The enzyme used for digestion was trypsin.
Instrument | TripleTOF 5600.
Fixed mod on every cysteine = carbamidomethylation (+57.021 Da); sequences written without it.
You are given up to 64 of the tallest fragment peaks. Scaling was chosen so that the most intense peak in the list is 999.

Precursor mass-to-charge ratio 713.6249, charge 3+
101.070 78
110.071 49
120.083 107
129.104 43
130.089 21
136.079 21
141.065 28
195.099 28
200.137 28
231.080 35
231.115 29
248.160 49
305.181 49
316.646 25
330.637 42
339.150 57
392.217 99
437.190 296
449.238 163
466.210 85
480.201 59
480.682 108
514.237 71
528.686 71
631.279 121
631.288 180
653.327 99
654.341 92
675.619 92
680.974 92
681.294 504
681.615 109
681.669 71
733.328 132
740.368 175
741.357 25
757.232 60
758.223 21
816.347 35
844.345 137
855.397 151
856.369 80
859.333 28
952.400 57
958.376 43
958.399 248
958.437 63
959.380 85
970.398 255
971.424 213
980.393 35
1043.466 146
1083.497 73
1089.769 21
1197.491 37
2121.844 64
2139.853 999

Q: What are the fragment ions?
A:
248.160 → y2
305.181 → y3
392.217 → y4
449.238 → y5
653.327 → y7
740.368 → y8
855.397 → y9
970.398 → y10
1083.497 → y11
757.232 → b6
528.686 → b9++
129.104 → y1-H2O
952.400 → y10-H2O
844.345 → b8-H3PO4
958.399 → b9-H3PO4
231.115 → a2
680.974 → prec-H3PO4+++
437.190 → internal HGQN
101.070 → immonium Q
110.071 → immonium H
120.083 → immonium F

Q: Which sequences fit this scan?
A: [Gln->pyro-Glu]-QFS[Phospho]HGHGQNIDDSGFGSGTK, 0.99

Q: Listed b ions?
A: b6 and b9.

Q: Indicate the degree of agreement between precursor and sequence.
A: Expected m/z 713.6236; deviation +1.8 ppm.